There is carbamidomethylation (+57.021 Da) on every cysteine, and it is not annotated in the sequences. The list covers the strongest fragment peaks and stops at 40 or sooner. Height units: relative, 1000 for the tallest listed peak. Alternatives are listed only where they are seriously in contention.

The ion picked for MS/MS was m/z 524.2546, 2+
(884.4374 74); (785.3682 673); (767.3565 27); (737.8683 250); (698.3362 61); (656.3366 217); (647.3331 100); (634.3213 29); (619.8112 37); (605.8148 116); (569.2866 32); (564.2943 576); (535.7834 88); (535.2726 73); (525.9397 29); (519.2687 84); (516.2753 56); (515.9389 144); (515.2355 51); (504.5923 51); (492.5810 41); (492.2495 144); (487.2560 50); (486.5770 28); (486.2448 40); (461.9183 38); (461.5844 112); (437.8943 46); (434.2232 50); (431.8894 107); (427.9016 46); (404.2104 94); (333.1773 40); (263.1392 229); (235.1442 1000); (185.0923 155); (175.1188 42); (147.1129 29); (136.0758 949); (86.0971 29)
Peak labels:
y1 147.11
y3 333.18
y4 434.22
y5 535.27
y6 698.34
y7 785.37
y8 884.44
b2 263.14
y7-H2O 767.36
a2 235.14
Imm-Y 136.08
Top candidate: YVSYTTGEK
Confidence: firm
Other contenders: nothing close
Calculated mass: 1046.4920 Da
Explained intensity: 53%
Protein match: Imp-2 (WBGene00106323, A0A2A6BWN5)
Species: Pristionchus pacificus
Order not shown by the fragments: G7-E8

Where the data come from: The study's record names Caenorhabditis briggsae and Pristionchus pacificus. Sample details: material: whole animals (gravid adults); genotype: wild type; treatment: IgG control (rabbit IgG); time: adult; extract: immunoprecipitation. Enzyme: trypsin. The spectra come from Q Exactive Plus, and fragmentation was by HCD.